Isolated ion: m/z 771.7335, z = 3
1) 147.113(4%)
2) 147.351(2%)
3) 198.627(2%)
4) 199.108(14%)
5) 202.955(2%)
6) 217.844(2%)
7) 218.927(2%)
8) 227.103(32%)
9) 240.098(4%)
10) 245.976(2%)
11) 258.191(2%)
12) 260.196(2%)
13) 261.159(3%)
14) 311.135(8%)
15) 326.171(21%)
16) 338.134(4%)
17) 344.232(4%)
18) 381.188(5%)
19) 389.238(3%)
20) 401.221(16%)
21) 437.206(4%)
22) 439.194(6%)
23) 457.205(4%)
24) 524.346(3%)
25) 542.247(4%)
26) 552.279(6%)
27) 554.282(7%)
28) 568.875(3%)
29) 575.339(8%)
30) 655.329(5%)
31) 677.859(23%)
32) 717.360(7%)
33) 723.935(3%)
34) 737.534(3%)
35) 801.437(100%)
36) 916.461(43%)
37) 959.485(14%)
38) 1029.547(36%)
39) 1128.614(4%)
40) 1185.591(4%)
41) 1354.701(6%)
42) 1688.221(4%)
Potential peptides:
1. EAQQLFLEPEVLDPESVELK (prob. 99%)
Mods: none
Elemental formula: C104H165N23O36
Share of listed intensity explained: 88%
Backbone bonds with an ion: 11 of 19
From protein: Flap endonuclease 1 (Fen1, Q8C5X6)
Order not shown by the fragments: E1-Q4, L5-F6, L7-E8, P9-E10, P14-E15, S16-V17
Peak annotations:
1) 147.113(4%) (y1)
2) 147.351(2%) (none)
3) 198.627(2%) (none)
4) 199.108(14%) (int EP-CO)
5) 202.955(2%) (none)
6) 217.844(2%) (none)
7) 218.927(2%) (none)
8) 227.103(32%) (int EP)
9) 240.098(4%) (none)
10) 245.976(2%) (none)
11) 258.191(2%) (none)
12) 260.196(2%) (y2)
13) 261.159(3%) (int LF)
14) 311.135(8%) (b3-H2O)
15) 326.171(21%) (int PEV)
16) 338.134(4%) (none)
17) 344.232(4%) (none)
18) 381.188(5%) (none)
19) 389.238(3%) (y3)
20) 401.221(16%) (y7 2+)
21) 437.206(4%) (none)
22) 439.194(6%) (b4-H2O)
23) 457.205(4%) (b4)
24) 524.346(3%) (none)
25) 542.247(4%) (int PESVE)
26) 552.279(6%) (b5-H2O)
27) 554.282(7%) (int PEVLD)
28) 568.875(3%) (none)
29) 575.339(8%) (y5)
30) 655.329(5%) (int PESVEL)
31) 677.859(23%) (y12 2+)
32) 717.360(7%) (b6)
33) 723.935(3%) (none)
34) 737.534(3%) (none)
35) 801.437(100%) (y7)
36) 916.461(43%) (y8)
37) 959.485(14%) (b8)
38) 1029.547(36%) (y9)
39) 1128.614(4%) (y10)
40) 1185.591(4%) (b10)
41) 1354.701(6%) (y12)
42) 1688.221(4%) (none)

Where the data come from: Organism: Mus musculus. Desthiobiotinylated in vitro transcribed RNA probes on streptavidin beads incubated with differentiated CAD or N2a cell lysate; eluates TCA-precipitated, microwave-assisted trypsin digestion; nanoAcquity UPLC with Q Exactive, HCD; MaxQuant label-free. Sample details: material: RNA pull-down eluate from differentiated neuronal cell lysate; extract: desthiobiotinylated RNA affinity purification. Proteins were digested with trypsin. Run on Q Exactive HF. Multiply charged fragments may be listed at their singly charged m/z, since the data were charge-deconvoluted.